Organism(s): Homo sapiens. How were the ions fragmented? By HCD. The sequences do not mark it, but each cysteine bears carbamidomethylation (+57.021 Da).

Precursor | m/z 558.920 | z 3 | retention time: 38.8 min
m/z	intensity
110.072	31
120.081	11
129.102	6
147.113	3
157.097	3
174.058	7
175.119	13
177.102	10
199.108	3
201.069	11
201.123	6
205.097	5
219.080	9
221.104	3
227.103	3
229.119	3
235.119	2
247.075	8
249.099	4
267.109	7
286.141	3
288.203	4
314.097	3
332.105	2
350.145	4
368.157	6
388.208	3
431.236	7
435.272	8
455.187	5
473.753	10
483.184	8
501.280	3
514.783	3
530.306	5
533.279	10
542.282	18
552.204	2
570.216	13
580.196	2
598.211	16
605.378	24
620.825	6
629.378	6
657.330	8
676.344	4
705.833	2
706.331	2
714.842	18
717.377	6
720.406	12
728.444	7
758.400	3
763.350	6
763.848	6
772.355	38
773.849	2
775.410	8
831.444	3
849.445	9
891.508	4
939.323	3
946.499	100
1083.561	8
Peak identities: 110.072 H immonium, 120.081 F immonium, 175.119 y1, 199.108 internal PE-CO, 219.080 a2, 227.103 internal PE, 235.119 internal HP, 247.075 b2, 249.099 internal EH-H2O, 267.109 internal EH, 286.141 internal DGI, 288.203 y2, 350.145 internal TEH-H2O, 368.157 internal TEH, 435.272 y3, 473.753 y8^2+, 483.184 internal DTEH, 533.279 y9-H2O^2+, 542.282 y9^2+, 605.378 y5, 657.330 y11^2+, 705.833 y12-H2O^2+, 706.331 y12-NH3^2+, 714.842 y12^2+, 720.406 y6, 763.350 y13-H2O^2+, 763.848 y13-NH3^2+, 772.355 y13^2+, 831.444 y7-H2O, 849.445 y7, 946.499 y8, 1083.561 y9
Best hit: MDDTEHPEDGIFIR - 0.99
Modifications: none | Calculated mass: 1673.7355 Da | Bond coverage: 11 of 13 | Source protein: Mitotic checkpoint protein BUB3 (BUB3, O43684) | Taxon: Homo sapiens | Residues whose order the peaks leave open: T4-E5, G10-I11